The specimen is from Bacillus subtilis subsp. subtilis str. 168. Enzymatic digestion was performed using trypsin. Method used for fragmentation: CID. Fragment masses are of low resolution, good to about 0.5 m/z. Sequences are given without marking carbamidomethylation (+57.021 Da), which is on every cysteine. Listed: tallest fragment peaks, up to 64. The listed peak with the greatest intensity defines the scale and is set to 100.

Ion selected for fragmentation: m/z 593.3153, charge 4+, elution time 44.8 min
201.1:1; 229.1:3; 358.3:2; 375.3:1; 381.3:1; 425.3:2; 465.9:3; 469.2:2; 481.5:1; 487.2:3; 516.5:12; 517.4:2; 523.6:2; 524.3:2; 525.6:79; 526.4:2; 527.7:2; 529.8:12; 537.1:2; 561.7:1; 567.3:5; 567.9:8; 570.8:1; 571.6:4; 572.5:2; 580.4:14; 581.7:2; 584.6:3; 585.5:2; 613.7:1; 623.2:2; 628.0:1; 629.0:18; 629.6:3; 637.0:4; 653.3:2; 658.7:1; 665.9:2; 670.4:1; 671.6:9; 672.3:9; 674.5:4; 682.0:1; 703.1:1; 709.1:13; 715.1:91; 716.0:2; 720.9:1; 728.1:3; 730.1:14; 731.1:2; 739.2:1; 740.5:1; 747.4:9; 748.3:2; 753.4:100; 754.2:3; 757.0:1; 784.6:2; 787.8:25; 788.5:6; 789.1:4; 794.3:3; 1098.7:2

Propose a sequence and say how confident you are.
IDEELALKWLQTGAKPSDTVR - high, 99%

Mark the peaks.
{"b2": 229.1, "y9(2+)": 465.9, "b4-18": 469.2, "b4": 487.2, "y10(2+)": 516.5, "y14(3+)": 529.8, "y11(2+)": 580.4, "y17(3+)": 629.0, "y12(2+)": 637.0, "b6": 671.6, "y6": 674.5, "y19(3+)": 715.1, "y13(2+)": 730.1, "y20(3+)": 753.4, "y14(2+)": 794.3}

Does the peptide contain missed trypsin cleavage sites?
Missed cleavages: 1; C-terminal to K8.

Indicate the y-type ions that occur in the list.
y6, y9, y10, y11, y12, y13, y14, y17, y19 and y20.

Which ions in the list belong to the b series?
b2, b4 and b6.